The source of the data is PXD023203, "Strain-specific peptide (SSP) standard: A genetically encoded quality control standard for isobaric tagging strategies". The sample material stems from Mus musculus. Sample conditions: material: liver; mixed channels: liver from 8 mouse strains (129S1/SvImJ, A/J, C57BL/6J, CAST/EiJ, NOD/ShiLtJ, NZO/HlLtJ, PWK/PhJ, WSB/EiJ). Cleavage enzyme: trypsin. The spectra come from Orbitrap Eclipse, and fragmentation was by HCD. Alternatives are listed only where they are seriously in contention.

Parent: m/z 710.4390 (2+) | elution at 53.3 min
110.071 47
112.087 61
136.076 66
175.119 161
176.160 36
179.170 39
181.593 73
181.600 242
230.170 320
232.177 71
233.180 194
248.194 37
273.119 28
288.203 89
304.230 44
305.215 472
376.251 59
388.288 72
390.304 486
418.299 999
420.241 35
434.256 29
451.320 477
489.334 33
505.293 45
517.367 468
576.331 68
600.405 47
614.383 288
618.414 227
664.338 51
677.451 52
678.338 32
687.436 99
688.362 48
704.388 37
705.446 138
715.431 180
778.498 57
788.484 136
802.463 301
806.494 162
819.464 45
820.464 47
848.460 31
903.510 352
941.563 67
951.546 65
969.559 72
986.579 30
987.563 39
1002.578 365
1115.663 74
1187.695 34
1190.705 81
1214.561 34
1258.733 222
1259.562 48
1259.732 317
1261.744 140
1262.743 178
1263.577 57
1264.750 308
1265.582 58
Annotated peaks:
  451.320 y1 +K[TMTpro]
  614.383 y2 +Y
  715.431 y3 +T
  802.463 y4 +S
  903.510 y5 +T
  1002.578 y6 +V
  418.299 b1 +[TMTpro]-I
  517.367 b2 +V
  618.414 b3 +T
  705.446 b4 +S
  806.494 b5 +T
  969.559 b6 +Y
  600.405 b3-H2O
  687.436 b4-H2O
  788.484 b5-H2O
  951.546 b6-H2O
  390.304 a1
  677.451 a4
  778.498 a5
  941.563 a6
  136.076 imm. Y
  305.215 whole tag
Ranking:
1. [TMTpro]-IVTSTYK[TMTpro] (confidence 99%)
Modifications: a TMTpro tag on the N-terminus and a TMTpro tag on K7 | Calculated mass: 1418.8630 Da | Intensity explained: 60% | Cleavages seen: 6 of 6 | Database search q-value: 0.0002 | Neutral mass: 1418.863 Da | Stretches of unproven order: none